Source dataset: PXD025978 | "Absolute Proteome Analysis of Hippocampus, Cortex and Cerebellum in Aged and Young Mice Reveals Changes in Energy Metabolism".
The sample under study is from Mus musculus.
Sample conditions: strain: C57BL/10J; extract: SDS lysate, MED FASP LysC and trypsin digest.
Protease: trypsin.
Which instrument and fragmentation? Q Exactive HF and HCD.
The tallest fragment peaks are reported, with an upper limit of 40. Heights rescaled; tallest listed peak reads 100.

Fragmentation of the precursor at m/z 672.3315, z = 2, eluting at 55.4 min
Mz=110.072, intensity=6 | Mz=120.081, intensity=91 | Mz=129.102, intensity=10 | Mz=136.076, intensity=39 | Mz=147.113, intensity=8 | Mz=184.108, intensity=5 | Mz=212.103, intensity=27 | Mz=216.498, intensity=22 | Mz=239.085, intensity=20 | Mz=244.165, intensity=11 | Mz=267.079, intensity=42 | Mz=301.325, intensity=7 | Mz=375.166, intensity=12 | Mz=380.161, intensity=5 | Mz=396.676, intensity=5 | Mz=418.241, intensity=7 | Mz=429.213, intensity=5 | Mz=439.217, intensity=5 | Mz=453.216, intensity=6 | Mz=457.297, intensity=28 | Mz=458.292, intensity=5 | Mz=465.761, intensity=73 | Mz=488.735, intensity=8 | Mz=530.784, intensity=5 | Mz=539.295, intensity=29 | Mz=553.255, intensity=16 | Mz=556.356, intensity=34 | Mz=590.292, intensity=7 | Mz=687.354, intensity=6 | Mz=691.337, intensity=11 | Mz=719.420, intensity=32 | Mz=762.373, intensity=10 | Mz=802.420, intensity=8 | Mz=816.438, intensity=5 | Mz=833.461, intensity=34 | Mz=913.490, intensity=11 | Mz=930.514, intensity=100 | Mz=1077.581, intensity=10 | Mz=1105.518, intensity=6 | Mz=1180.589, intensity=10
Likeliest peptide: YCFPNYVGRPK (confidence 0.99)
Molecular formula: C63H90N16O15S | Calculated monoisotopic mass: 1342.6492 Da | Error: -0.6 ppm | Intensity explained: 79% | Backbone bonds with an ion: 8 of 10 | Order not shown by the fragments: V7-R9
Peaks accounted for: 120.081 imm F, 129.102 y1-H2O, 136.076 imm Y, 147.113 y1, 184.108 internal PN-CO, 212.103 internal PN, 239.085 a2, 244.165 y2, 267.079 b2, 375.166 internal PNY, 465.761 y8++, 530.784 y9-NH3++, 539.295 y9++, 556.356 y5, 687.354 internal PNYVGR, 719.420 y6, 816.438 y7-NH3, 833.461 y7, 913.490 y8-NH3, 930.514 y8, 1077.581 y9, 1180.589 y10